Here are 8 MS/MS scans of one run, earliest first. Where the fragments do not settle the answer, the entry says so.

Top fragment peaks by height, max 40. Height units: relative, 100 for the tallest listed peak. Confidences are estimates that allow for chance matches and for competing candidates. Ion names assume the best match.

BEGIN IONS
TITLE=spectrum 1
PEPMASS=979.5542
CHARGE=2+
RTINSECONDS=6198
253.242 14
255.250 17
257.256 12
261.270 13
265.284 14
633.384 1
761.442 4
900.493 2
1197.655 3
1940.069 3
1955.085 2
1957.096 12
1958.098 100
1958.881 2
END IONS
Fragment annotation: 900.493 -> y5, 1197.655 -> y8, 633.384 -> b3, 761.442 -> b4, 1958.098 -> parent
Peptide: [TMTpro]-QVTQPTVGMNFK[TMTpro]
Probability: 90%
Stretches of unproven order: Q1-T3, P5-V7, G8-K12

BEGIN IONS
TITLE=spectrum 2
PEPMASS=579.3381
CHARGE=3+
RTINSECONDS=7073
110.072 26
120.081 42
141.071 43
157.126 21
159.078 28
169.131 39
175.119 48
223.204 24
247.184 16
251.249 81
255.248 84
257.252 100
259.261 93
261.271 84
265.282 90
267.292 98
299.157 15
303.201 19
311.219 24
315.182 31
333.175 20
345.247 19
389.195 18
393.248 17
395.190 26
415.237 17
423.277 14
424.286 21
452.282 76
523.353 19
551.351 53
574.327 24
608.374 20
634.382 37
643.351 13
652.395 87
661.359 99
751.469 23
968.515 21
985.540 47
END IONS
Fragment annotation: 175.119 -> y1, 574.327 -> y6, 661.359 -> y7, 985.540 -> y10, 452.282 -> b1, 551.351 -> b2, 652.395 -> b3, 751.469 -> b4, 643.351 -> y7-H2O, 968.515 -> y10-NH3, 634.382 -> b3-H2O, 424.286 -> a1, 523.353 -> a2, 120.081 -> Imm-F
Peptide: [TMTpro]-FVTVQT[Dehydrated]ISGTGALR
Probability: 80%
Alternative assignments: [TMTpro]-FVTVQTIS[Dehydrated]GTGALR [5%]
The peaks do not settle the modification site.

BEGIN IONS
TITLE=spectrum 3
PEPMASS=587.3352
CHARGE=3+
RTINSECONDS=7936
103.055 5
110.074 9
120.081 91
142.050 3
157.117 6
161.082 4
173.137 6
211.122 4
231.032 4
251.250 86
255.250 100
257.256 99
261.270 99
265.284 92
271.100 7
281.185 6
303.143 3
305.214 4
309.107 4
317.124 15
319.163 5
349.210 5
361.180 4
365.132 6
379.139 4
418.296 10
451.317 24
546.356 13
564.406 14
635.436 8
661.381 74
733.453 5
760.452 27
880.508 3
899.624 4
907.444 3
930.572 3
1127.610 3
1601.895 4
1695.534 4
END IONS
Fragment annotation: 451.317 -> y1, 564.406 -> y2, 635.436 -> y3, 418.296 -> b1, 546.356 -> b2, 661.381 -> b3, 760.452 -> b4, 120.081 -> Imm-F, 305.214 -> whole tag
Peptide: [TMTpro]-LQDVFGC[Carbamidomethyl]AIK[TMTpro] selected as M+1
Probability: 90%
Organism: Cricetulus griseus
Stretches of unproven order: F5-C7

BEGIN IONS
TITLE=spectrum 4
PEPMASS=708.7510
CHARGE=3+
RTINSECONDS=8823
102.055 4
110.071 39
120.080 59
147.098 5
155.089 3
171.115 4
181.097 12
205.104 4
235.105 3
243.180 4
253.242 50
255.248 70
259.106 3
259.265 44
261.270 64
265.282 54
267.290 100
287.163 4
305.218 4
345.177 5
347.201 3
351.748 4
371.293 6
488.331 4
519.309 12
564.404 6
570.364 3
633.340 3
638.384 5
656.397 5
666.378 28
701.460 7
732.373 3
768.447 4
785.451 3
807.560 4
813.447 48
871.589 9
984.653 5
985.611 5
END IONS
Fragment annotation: 564.404 -> y2, 701.460 -> y3, 984.653 -> y6, 656.397 -> y9++, 519.309 -> b2, 666.378 -> b3, 813.447 -> b4, 638.384 -> a3, 785.451 -> a4, 102.055 -> Imm-E, 110.071 -> Imm-H, 120.080 -> Imm-F
Peptide: [TMTpro]-VDFFPTEIGLHK[TMTpro]L
Probability: 99%
Organism: Cricetulus griseus
Stretches of unproven order: V1-D2, P5-E7, I8-L10, K12-L13

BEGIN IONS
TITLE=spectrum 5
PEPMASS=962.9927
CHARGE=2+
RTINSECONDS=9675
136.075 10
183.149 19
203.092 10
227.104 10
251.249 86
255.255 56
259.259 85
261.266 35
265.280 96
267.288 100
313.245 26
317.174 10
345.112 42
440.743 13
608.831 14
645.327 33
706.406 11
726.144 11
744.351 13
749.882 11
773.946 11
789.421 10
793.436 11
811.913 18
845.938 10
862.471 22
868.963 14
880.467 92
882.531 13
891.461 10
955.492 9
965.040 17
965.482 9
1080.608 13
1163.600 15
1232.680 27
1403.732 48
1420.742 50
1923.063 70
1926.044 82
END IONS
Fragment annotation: 706.406 -> b4, 793.436 -> b5, 880.467 -> b6, 1163.600 -> b8, 1420.742 -> b11
Peptide: [TMTpro]-SSLNSSPWSGLMALGN
Probability: 80%

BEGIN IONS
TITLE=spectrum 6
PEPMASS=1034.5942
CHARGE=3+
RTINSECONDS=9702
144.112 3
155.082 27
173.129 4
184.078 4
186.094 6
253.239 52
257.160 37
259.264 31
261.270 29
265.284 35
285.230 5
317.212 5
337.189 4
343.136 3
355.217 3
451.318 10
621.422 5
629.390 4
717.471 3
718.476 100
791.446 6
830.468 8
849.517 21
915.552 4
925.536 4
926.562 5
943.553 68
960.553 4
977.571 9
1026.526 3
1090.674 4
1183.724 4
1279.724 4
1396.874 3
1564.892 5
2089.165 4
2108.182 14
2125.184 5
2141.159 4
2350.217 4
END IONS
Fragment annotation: 451.318 -> y1, 621.422 -> y3, 718.476 -> y4, 849.517 -> y5, 977.571 -> y6, 1090.674 -> y7, 629.390 -> b4, 830.468 -> b7, 943.553 -> b8, 960.553 -> y6-NH3, 2141.159 -> y18-NH3, 925.536 -> b8-H2O, 915.552 -> a8, 155.082 -> int. PG
Peptide: [TMTpro]-GPAVGGSLP[Oxidation]GISVQGLEGNLQMPGIK[TMTpro] selected as M+1
Probability: 90%
Stretches of unproven order: G1-V4, G5-S7, P9-N19, G24-I25

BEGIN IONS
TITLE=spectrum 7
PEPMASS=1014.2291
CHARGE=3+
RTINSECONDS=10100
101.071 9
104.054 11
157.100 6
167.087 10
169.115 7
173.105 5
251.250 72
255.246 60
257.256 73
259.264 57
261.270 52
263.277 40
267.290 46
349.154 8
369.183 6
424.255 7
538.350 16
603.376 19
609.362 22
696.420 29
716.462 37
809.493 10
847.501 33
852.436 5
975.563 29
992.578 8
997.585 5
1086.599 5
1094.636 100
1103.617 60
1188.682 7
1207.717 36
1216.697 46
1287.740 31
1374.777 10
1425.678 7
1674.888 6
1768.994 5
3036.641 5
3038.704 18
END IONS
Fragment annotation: 538.350 -> y2, 696.420 -> y4, 997.585 -> y7, 1094.636 -> y8, 1207.717 -> y9, 603.376 -> b3, 716.462 -> b4, 847.501 -> b5, 975.563 -> b6, 1103.617 -> b7, 1216.697 -> b8, 1287.740 -> b9, 1374.777 -> b10, 1086.599 -> b7-NH3, 101.071 -> Imm-Q, 104.054 -> Imm-M
Peptide: [TMTpro]-AVQLMQQIASSN[Deamidated]GSILPSTLSASK[TMTpro]
Probability: 85%
Stretches of unproven order: A1-Q3, S11-I15, S18-L20, S21-A22, S23-K24

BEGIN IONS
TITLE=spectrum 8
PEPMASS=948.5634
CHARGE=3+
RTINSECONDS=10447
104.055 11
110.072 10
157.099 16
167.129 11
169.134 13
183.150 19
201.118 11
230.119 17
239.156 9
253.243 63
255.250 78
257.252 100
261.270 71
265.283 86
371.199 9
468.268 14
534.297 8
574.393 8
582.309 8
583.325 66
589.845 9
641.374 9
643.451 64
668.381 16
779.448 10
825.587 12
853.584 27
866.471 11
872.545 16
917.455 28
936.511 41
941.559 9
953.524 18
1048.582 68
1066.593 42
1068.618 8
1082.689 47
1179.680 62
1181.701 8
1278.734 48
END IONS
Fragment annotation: 872.545 -> y5, 1082.689 -> y7, 583.325 -> b2, 779.448 -> b4, 866.471 -> b5, 953.524 -> b6, 1066.593 -> b7, 1179.680 -> b8, 1278.734 -> b9, 1048.582 -> b7-H2O, 643.451 -> int. PIK[TMTpro], 853.584 -> int. PIK[TMTpro]PL, 104.055 -> Imm-M
Peptide: [TMTpro]-FMPVSSLIVGVDLVPIK[TMTpro]PLPN
Probability: 90%
Organism: Cricetulus griseus
Stretches of unproven order: F1-M2, P3-V4, G10-V14, P15-I16, K17-N21

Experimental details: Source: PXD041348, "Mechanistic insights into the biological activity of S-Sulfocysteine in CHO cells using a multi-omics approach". Species: Cricetulus griseus. Conditions of this sample: run type: fraction series; strain: CHO-K1 GS; material: cells; extract: tryptic peptides, high pH reversed-phase fraction; fraction: fraction 4. Protease for the digest: trypsin. The mass spectrometer used for acquisition was timsTOF Pro.